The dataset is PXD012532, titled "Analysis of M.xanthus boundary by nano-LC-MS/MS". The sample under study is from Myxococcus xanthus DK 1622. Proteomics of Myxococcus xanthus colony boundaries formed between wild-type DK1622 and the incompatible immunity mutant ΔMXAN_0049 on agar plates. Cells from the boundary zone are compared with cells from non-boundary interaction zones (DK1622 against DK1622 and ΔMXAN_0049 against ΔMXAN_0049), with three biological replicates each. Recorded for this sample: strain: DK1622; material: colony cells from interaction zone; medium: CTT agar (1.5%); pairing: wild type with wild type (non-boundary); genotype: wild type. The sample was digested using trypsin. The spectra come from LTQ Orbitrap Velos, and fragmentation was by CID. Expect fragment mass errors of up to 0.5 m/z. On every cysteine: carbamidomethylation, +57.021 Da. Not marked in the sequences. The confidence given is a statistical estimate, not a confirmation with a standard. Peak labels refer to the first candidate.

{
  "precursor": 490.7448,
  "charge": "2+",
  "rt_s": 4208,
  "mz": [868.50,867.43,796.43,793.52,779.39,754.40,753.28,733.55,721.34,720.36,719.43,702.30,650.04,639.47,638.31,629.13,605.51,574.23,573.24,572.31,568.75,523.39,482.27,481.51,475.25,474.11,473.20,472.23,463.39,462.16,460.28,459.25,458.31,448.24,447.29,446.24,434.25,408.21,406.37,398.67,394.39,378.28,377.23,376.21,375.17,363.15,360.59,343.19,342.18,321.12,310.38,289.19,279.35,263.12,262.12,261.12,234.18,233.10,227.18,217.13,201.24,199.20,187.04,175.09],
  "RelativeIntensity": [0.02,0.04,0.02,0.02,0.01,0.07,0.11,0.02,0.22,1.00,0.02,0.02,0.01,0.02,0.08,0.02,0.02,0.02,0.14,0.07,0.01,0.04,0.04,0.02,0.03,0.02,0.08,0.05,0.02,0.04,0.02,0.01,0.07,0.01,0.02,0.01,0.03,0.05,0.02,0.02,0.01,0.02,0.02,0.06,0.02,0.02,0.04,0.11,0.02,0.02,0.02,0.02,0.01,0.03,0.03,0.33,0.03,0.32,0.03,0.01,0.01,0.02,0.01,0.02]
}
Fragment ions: 175.09 -> y1 +R, 343.19 -> y3 +PA, 458.31 -> y4 +D, 573.24 -> y5 +D, 720.36 -> y6 +F, 867.43 -> y7 +F, 434.25 -> y7^2, 261.12 -> b2 +LF, 408.21 -> b3 +F, 523.39 -> b4 +D, 638.31 -> b5 +D, 233.10 -> a2, 459.25 -> y4 13C, 574.23 -> y5 13C, 639.47 -> b5 13C, 721.34 -> y6 13C, 868.50 -> y7 13C
Proposed peptide: LFFDDPAR
Confidence: confident
Molecular formula: C46H65N11O13 | Precursor error: -1.3 ppm | Cleavages seen: 6 of 7 | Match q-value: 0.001 | Protein match: Peptidase, M16 (Pitrilysin) family (MXAN_1623, Q1DBU8) | Protein positions: 424-431 | Termini: one end was not made by the enzyme